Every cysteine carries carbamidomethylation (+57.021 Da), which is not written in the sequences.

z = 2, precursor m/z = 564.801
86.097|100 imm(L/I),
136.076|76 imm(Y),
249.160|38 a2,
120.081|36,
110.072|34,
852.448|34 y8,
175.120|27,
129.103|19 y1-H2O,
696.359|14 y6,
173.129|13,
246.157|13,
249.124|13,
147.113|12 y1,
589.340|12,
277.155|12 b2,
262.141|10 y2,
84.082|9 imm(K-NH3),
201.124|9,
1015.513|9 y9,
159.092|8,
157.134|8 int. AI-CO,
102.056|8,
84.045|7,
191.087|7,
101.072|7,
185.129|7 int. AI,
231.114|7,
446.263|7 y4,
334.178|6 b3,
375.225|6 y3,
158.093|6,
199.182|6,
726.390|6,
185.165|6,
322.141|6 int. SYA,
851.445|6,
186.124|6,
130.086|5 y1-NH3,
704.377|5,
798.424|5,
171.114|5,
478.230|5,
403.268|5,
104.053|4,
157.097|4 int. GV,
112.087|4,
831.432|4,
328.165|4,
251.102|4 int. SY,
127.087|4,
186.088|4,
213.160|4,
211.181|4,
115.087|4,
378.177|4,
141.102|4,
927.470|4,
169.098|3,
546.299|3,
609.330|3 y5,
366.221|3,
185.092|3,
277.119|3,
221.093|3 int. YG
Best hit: LYGVSYAIDK (prob. 99%)
PTMs: none
Calculated monoisotopic mass: 1127.5863 Da
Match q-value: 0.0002
Protein: YbjN domain-containing protein (SRIMR7_16420, A0ABY3Z0B9)
Protein's organism: Streptomyces rimosus
Observed mass: 1127.587 Da
Stretches of unproven order: none

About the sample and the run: Species of origin: Streptomyces rimosus subsp. rimosus. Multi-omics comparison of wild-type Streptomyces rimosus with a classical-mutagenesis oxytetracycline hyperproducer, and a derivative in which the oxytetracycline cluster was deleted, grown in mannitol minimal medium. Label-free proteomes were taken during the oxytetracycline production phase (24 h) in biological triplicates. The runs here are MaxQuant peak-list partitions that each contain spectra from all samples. Conditions of this sample: material: cells. Proteolytic enzyme: trypsin. Spectra from Q Exactive HF. These are deconvoluted peaks, so an ion of higher charge, the precursor included, can appear at its 1+ m/z.